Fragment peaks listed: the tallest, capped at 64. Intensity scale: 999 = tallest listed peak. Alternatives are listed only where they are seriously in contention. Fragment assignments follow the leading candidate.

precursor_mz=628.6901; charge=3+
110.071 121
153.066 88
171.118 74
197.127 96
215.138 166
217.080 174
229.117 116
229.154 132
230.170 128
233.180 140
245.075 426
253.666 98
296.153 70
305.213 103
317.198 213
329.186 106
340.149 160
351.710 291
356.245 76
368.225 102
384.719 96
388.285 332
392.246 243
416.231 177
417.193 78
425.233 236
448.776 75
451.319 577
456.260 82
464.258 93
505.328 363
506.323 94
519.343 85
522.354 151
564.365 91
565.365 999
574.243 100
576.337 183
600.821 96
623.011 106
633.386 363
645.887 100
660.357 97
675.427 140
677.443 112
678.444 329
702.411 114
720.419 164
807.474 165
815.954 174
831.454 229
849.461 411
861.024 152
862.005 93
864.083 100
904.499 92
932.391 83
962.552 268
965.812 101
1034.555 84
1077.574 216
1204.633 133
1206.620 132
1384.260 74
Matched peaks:
y(1) +K[TMTpro] 451.319
y(2) +N 565.365
y(3) +I 678.444
b(1) +[TMTpro]-S 392.246
b(2) +L 505.328
b(3) +Q 633.386
b(4) +S 720.419
b(5) +E 849.461
b(6) +L 962.552
b(7) +D 1077.574
b(8) +E 1206.620
y(5)-H2O 904.499
b(4)-H2O 702.411
b(5)-H2O 831.454
precursor-NH3^3+ 623.011
internal-SE 217.080
internal-LD 229.117
internal-DE 245.075
intact tag 305.213
Call: [TMTpro]-SLQSELDEINK[TMTpro]
Confidence: 99%
Competing matches: none close
PTMs: a TMTpro tag on the N-terminus and a TMTpro tag on K11
Formula: C69[13C]14H140N16[15N]4O28
Monoisotopic mass: 1883.0497 Da
Precursor mass error: -0.7 ppm
Backbone bonds with an ion: 10 of 10
Source protein: Occludin (OCLN, Q16625)
Location: 445-455
Protein's organism: Homo sapiens

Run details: Source species: Homo sapiens. Recorded for this sample: run type: fraction series; material: spinal cord tissue; extract: high-pH reversed-phase peptide fraction; fraction: 62. The protease used was trypsin. Instrument: Orbitrap Astral, HCD.